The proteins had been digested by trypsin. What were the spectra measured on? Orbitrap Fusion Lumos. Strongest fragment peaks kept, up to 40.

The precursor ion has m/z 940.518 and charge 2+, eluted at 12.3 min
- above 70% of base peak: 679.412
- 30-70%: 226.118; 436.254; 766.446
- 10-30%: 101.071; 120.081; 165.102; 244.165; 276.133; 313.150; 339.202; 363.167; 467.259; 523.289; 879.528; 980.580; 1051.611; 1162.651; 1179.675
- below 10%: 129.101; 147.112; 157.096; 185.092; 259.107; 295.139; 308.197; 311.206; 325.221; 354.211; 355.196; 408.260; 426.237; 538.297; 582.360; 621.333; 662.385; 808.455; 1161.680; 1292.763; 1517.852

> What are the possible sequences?
FQSPQIQATISPPLQPK (99%)

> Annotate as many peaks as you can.
y6	679.412
int(PQ)	226.118
int(PPLQ)	436.254
y7	766.446
int(PQI)	339.202
y10	1051.611
y2	244.165
y9	980.580
b2	276.133
y11	1179.675
imm F	120.081
y11-17	1162.651
int(PQIQ)	467.259
imm Q	101.071
y8	879.528
int(QSP)	313.150
b3	363.167
y12	1292.763
int(SPQI)	426.237
y3-17	355.196
y5	582.360
y14	1517.852
y6-17	662.385
y1-18	129.101
int(QSP-18)	295.139
int(SP)	185.092
int(PPL)	308.197
y3-18	354.211
y1	147.112
b2-17	259.107
int(SP-28)	157.096
int(PQIQA)	538.297

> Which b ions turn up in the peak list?
b2 and b3.

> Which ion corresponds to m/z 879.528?
m/z 879.528 corresponds to y8, i.e. the last 8 residues (ISPPLQPK), charge 1+.

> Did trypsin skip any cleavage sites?
There are none.